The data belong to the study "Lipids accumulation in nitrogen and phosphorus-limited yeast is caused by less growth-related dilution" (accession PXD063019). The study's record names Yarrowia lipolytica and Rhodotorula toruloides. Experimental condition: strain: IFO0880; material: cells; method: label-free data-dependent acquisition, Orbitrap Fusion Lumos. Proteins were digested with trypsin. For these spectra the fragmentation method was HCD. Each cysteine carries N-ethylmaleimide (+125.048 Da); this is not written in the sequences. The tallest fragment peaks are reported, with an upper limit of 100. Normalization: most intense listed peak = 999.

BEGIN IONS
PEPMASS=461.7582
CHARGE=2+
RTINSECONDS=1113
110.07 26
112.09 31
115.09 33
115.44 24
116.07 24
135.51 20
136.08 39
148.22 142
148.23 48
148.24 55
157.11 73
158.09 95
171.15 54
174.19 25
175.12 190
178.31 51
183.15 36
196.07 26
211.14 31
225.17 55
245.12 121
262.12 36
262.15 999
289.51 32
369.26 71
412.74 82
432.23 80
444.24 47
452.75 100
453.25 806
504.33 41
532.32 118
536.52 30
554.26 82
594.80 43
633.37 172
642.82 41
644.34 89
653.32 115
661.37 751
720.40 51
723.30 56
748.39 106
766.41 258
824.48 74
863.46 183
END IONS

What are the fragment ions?
| m/z | ion |
|---|---|
| 175.12 | y1 +R |
| 262.15 | y2 +S |
| 554.26 | y4 +YE |
| 653.32 | y5 +V |
| 766.41 | y6 +L |
| 369.26 | b3 +RLV |
| 532.32 | b4 +Y |
| 661.37 | b5 +E |
| 748.39 | b6 +S |
| 157.11 | y1-18 |
| 158.09 | y1-17 |
| 245.12 | y2-17 |
| 644.34 | b5-17 |
| 504.33 | a4 |
| 633.37 | a5 |
| 720.40 | a6 |
| 452.75 | prec-18^2+ |
| 453.25 | prec-17^2+ |
| 112.09 | immonium R-17 |
| 136.08 | immonium Y |

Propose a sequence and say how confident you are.
RLVYESR
Match probability: 99%